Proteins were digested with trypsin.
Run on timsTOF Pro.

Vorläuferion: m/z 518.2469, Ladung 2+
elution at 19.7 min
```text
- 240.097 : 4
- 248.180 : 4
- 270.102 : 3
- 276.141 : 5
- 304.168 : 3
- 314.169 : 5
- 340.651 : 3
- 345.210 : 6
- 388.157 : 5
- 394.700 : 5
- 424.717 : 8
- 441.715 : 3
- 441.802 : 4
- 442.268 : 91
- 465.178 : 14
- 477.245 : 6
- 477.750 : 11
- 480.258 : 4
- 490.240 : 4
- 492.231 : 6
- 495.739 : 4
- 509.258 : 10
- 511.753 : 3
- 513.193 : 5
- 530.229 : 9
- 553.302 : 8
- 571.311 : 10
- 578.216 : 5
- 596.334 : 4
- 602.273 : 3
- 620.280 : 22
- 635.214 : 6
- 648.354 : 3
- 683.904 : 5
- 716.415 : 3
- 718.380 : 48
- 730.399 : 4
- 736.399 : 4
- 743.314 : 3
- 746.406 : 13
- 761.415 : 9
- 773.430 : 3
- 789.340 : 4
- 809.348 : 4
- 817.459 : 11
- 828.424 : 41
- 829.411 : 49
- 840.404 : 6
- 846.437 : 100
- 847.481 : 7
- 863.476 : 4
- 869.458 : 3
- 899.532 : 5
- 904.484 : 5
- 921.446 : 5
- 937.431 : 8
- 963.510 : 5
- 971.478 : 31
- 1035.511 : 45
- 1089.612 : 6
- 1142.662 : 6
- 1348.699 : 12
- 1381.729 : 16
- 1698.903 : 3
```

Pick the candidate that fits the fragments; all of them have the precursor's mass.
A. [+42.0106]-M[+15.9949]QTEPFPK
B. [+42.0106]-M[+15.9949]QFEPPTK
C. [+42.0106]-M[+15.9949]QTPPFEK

(B)
Per candidate, the matched b and y ions number 2 for A, 6 for B and 2 for C.

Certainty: confident
Interpreted peaks:
345.210  y3
442.268  y4
465.178  b3
530.229  b4-CH4SO
553.302  y5-H2O
571.311  y5
718.380  y6
828.424  y7-H2O
829.411  y7-NH3
846.437  y7